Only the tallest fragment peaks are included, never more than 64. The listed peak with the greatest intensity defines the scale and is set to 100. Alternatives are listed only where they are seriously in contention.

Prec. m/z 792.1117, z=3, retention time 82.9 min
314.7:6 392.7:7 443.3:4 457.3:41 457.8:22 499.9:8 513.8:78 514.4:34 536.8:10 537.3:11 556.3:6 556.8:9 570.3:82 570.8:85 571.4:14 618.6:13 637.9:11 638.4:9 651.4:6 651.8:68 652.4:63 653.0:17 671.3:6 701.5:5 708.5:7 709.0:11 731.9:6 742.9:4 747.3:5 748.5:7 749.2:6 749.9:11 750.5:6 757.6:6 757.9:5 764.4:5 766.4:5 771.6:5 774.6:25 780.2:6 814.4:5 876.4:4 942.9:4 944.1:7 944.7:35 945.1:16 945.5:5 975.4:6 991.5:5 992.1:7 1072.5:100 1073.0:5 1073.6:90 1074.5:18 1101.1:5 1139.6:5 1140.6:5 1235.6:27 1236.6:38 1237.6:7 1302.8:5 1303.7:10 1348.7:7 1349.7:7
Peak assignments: 314.7 b3 2+ | 392.7 b5 2+ | 457.3 b6 2+ | 513.8 b7 2+ | 537.3 y10 2+ | 570.8 b8 2+ | 618.6 y11 2+ | 651.8 b9 2+ | 748.5 y7 | 749.9 b11 2+ | 766.4 b5-H2O | 876.4 y8 | 991.5 b16 2+ | 1072.5 y10 | 1139.6 b8 | 1140.6 b8 isotope | 1235.6 y11 | 1302.8 b9 | 1348.7 y12
Likeliest peptide: [TMTpro]-SVHGVEILYPVQANAVFAR
ID confidence: confident
Mods: a TMTpro tag on the N-terminus | Precursor mass error: +0.1 ppm | Share of listed intensity explained: 42% | Cleavages seen: 9 of 18 | Measured neutral mass: 2373.313 Da | Residues whose order the peaks leave open: S1-H3, G4-V5, P10-V11, A13-V16, F17-R19

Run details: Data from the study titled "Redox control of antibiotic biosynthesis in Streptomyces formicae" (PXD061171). Sample species: Streptomyces formicae. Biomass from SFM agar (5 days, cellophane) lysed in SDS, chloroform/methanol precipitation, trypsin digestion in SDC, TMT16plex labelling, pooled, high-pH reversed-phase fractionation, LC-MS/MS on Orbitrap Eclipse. Sample details: material: whole-cell biomass; medium: SFM agar; time: 5 days growth. Enzyme used for proteolysis: trypsin. Fragmentation by CID; spectra measured on Orbitrap Eclipse. Expect fragment mass errors of up to 0.5 m/z.